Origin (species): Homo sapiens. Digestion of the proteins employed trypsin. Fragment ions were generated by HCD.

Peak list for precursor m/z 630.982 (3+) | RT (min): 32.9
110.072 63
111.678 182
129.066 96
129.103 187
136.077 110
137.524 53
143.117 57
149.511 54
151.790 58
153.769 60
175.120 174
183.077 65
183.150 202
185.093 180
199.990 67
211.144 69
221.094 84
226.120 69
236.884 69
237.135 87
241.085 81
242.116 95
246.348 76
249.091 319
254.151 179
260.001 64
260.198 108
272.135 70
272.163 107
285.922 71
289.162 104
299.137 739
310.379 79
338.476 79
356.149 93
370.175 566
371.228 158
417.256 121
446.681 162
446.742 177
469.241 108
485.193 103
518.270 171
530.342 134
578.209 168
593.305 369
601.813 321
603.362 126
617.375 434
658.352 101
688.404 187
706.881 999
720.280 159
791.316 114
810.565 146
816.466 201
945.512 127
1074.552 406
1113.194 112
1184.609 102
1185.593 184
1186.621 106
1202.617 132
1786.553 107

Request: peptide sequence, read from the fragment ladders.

Precursor m/z 630.982 at 3+ works out to 1889.924 Da neutral mass.

We read the y series from the C-terminus, starting from water plus a proton (19.018):
y1 175.120: +156.102 = R
y2 289.162: +114.042 = N
y3 417.256: +128.094 = K
y4 530.342: +113.086 = L/I
y5 617.375: +87.033 = S
y6 688.404: +71.029 = A
y7 816.466: +128.062 = Q
y8 945.512: +129.046 = E
y9 1074.552: +129.040 = E
y10 1202.617: +128.065 = Q
Going from the last y ion to the whole peptide (MH+): 688.31 = a stretch that the mass alone does not identify

Result: [gap 688.31]QEEQASLKNR, incomplete where a mass is shown. Each L may be isoleucine.

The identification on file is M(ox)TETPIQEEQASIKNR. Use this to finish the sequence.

M(ox)TETPI accounts for the 688.31 gap (calc. 688.310).
The peptide's calculated mass is 1889.915 Da.

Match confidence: 0.99
Annotation: {"175.120": "y1", "183.150": "internal-PI-28", "185.093": "b2-64", "211.144": "internal-PI", "221.094": "a2", "249.091": "b2", "254.151": "internal-ASI-18", "272.135": "y2-17", "272.163": "internal-ASI", "289.162": "y2", "417.256": "y3", "530.342": "y4", "593.305": "y10-17^2", "601.813": "y10^2", "617.375": "y5", "658.352": "y11^2", "688.404": "y6", "706.881": "y12^2", "816.466": "y7", "945.512": "y8", "1074.552": "y9", "1184.609": "y10-18", "1185.593": "y10-17", "1202.617": "y10"}